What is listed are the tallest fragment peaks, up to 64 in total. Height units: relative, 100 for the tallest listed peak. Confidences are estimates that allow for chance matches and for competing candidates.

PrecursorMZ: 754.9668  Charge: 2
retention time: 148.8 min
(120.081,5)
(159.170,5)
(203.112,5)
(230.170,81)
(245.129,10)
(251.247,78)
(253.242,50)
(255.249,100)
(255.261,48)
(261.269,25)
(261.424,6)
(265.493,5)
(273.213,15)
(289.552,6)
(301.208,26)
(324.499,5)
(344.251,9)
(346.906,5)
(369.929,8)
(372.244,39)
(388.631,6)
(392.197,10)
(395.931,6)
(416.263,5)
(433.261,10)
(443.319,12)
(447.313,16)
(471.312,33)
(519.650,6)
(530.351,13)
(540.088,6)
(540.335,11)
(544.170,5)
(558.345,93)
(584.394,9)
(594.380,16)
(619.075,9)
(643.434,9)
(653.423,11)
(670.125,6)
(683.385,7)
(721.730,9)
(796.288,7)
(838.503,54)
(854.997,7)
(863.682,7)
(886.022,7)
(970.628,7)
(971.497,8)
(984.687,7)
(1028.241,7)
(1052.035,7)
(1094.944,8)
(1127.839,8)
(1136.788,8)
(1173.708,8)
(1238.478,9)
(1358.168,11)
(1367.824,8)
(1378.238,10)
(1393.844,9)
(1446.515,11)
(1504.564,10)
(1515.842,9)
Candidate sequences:
1. [+229.1629]-AAVSIPFFAK[+229.1629] (confidence 99%)
Modified residues: a TMT 6/10/11-plex tag on the N-terminus and a TMT 6/10/11-plex tag on K10
Molecular formula: C68[13C]8H119N13[15N]2O16
Precursor error: +1.5 ppm
Intensity explained: 42%
Bond coverage: 7 of 9
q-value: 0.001
Protein match: Dihydropyrimidine dehydrogenase [NADP(+)] (A0A3Q2ED11)
Location: 700-709
Organism: Cyprinodon variegatus
Precursor neutral mass: 1507.919 Da
Fragment ions: y(2) = 447.31; y(3) = 594.38; y(5) = 838.50; b(1) = 301.21; b(2) = 372.24; b(3) = 471.31; b(4) = 558.35; b(4)-18 = 540.34; b(5)-18 = 653.42; a(1) = 273.21; a(2) = 344.25; a(3) = 443.32; a(4) = 530.35; internal PFF = 392.20; immonium F = 120.08; tag ion = 230.17

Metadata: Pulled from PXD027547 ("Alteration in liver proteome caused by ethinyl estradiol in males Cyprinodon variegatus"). The sample under study is from Cyprinodon variegatus. Conditions of this sample: run type: fraction series; material: liver; sex: male; TMT mix: 5 ethinyl estradiol 100 ng/L pools and 5 solvent control (DMSO) pools; time: 7 days exposure. Enzymatic digestion was performed using trypsin. MS instrument: LTQ Orbitrap Elite.